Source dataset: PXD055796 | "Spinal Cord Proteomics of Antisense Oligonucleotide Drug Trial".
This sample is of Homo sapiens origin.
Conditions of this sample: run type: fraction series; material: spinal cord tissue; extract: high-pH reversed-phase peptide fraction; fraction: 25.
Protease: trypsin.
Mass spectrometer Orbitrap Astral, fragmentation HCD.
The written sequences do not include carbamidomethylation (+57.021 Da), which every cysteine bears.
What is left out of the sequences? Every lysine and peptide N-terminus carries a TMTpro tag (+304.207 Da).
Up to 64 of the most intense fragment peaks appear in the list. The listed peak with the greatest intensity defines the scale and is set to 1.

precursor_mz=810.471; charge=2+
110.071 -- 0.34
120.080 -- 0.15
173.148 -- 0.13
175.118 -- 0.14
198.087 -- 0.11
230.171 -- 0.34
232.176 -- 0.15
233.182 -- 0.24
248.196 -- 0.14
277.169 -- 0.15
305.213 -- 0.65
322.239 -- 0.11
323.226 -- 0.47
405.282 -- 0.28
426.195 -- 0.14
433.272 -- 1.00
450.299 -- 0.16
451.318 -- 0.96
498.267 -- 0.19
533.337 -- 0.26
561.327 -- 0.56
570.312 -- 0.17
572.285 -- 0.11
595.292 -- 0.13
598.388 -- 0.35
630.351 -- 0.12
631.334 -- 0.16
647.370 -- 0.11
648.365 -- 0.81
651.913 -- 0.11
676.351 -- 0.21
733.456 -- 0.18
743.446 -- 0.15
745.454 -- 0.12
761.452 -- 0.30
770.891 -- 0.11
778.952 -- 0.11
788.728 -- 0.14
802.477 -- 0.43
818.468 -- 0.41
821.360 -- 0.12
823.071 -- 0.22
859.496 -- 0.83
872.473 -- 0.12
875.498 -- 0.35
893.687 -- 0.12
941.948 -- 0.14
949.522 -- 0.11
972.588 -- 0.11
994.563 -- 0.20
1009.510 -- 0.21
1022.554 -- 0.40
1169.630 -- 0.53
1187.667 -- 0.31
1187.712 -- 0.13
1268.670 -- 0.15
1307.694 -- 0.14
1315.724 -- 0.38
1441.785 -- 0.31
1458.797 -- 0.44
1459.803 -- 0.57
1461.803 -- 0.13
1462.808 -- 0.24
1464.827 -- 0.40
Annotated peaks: y1 +K (451.318), y2 +F (598.388), y3 +F (745.454), y4 +G (802.477), y5 +G (859.496), y6 +L (972.588), y8 +QS (1187.667), b1 +Q (433.272), b2 +Q (561.327), b3 +S (648.365), b4 +L (761.452), b5 +G (818.468), b6 +G (875.498), b7 +F (1022.554), b8 +F (1169.630), b3-H2O (630.351), b3-NH3 (631.334), b4-H2O (743.446), a1 (405.282), a2 (533.337), a4 (733.456), a7 (994.563), imm(F) (120.080), intact tag (305.213)
First choice: QQSLGGFFK
Probability correct: 99%
Molecular formula: C63[13C]14H120N14[15N]4O19
Monoisotopic mass: 1618.9328 Da
Bond coverage: 8 of 8
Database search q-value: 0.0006
Protein: Breast carcinoma-amplified sequence 1 (BCAS1, O75363)
Position in protein: 550-558
Species: Homo sapiens
Neutral mass: 1618.927 Da